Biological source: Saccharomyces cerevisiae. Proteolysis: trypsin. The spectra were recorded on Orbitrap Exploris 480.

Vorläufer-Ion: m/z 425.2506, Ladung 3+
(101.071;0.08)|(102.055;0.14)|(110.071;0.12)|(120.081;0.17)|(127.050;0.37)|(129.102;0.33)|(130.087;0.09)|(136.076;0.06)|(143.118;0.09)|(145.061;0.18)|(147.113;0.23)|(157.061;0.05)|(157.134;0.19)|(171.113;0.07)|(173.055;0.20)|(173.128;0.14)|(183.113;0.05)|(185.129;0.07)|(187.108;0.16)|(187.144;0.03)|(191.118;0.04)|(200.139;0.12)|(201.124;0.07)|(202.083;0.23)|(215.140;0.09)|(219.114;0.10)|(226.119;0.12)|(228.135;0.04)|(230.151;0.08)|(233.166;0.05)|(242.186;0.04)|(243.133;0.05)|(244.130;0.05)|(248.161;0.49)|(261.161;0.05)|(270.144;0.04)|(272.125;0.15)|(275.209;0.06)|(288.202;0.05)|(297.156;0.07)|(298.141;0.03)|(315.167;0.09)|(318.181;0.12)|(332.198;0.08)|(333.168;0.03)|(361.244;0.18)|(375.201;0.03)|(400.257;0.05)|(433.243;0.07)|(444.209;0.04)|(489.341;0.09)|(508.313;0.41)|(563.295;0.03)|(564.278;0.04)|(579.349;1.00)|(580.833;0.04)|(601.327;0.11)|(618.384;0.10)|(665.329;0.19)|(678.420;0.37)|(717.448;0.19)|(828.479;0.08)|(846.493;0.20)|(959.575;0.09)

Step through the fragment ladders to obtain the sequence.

Neutral mass 1272.730 Da (precursor m/z 425.2506, 3+).

The y series is read from the C-terminus and starts from water plus a proton (19.018):
y1 147.113: +128.095 = K
y2 275.209: +128.096 = K
y4 489.341: +214.132 = a gap that could be L/I + T
y5 618.384: +129.043 = E
y6 717.448: +99.064 = V
y7 846.493: +129.045 = E
y8 959.575: +113.082 = L/I
The gap from the last y ion to the whole peptide (MH+) is 314.16, which corresponds to a gap that could be K + W

b ladder (N-terminus first), start = proton (1.007):
b2 201.124: +200.117 = a gap that could be L/I + S, or T + V
b3 315.167: +114.043 = N

Result: {200.117}NLEVE{214.132}KK, incomplete where a mass is shown. Each L may be isoleucine.

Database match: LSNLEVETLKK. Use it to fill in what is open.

200.117: LS, 200.116 by calculation
214.132: TL, 214.132 by calculation
Total: 1272.729 Da calculated, 1272.730 Da from the precursor.

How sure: 0.99
Peak assignments: {"y1-H2O": 129.10, "y1": 147.11, "y7": 846.49, "y6": 717.45, "a2": 173.13, "imm E": 102.06, "y5": 618.38, "y1-NH3": 130.09, "b3": 315.17, "y8": 959.58, "y4": 489.34, "y7-H2O": 828.48, "b3-H2O": 297.16, "b2": 201.12, "y2": 275.21, "b2-H2O": 183.11, "y10^2": 580.83, "b3-NH3": 298.14}
Probable second peptide in the scan: GDVAFITK (2+, m/z 425.74): b2 173.06, y2 248.16, b3 272.13, y3 361.24, y4 508.31, y5 579.35, y6 678.42